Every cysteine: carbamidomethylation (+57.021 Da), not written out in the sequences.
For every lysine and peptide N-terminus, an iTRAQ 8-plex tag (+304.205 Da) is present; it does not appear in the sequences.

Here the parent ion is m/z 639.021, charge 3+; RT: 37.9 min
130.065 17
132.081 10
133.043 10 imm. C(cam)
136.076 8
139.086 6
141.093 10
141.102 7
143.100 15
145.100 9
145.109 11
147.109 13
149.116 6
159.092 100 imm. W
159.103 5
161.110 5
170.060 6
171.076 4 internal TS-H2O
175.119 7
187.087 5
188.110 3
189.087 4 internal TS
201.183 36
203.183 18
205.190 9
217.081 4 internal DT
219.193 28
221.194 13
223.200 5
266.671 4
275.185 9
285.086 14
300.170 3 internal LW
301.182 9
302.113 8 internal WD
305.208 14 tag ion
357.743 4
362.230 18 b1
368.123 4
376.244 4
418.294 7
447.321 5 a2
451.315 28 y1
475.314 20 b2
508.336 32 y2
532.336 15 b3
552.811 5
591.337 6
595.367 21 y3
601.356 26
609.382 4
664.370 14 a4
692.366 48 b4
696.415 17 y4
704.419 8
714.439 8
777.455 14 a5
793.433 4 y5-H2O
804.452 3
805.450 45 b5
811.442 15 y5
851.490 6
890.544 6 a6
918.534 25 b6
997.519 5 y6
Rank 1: GLGCLLWDTSGK
Probability correct: 99%
Modifications: only the fixed ones | Chemical formula: C71[13C]14H139N21[15N]2O24S | Share of listed intensity explained: 56% | Source protein: Acetylornithine aminotransferase (argD, B0JV60) | Precursor neutral mass: 1914.041 Da

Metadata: Species sampled: Microcystis aeruginosa. The protease here was trypsin. The instrument in this experiment was Q Exactive HF; ions were fragmented by HCD.